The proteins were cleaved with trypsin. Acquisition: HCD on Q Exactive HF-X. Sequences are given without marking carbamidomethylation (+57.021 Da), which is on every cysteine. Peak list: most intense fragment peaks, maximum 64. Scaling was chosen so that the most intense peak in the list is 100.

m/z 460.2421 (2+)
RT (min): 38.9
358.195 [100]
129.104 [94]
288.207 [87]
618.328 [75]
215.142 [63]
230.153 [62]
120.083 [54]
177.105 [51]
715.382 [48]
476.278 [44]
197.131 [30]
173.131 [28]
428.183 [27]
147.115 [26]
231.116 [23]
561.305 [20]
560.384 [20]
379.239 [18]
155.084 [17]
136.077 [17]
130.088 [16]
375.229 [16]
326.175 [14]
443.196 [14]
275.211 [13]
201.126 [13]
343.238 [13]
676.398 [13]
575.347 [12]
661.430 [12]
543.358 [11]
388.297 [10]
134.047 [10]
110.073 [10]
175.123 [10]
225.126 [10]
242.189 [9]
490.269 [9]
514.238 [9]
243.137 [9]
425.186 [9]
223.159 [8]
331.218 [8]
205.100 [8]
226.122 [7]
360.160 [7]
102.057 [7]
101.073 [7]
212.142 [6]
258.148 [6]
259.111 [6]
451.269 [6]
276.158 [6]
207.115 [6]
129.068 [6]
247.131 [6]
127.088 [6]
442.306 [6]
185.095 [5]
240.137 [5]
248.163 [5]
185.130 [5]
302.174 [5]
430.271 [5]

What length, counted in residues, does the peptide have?
9 residues.

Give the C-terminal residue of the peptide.
Arginine, written R.

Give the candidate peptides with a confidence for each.
GFPGASDLR - high, 98%

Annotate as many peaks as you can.
175.123 (y1+) | 288.207 (y2+) | 490.269 (y4+) | 561.305 (y5+) | 618.328 (y6+) | 715.382 (y7+) | 358.195 (y7++) | 205.100 (b2+) | 177.105 (a2+) | 226.122 (int PGA) | 428.183 (int PGASD) | 120.083 (immonium F)

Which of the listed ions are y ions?
y1, y2, y4, y5, y6 and y7.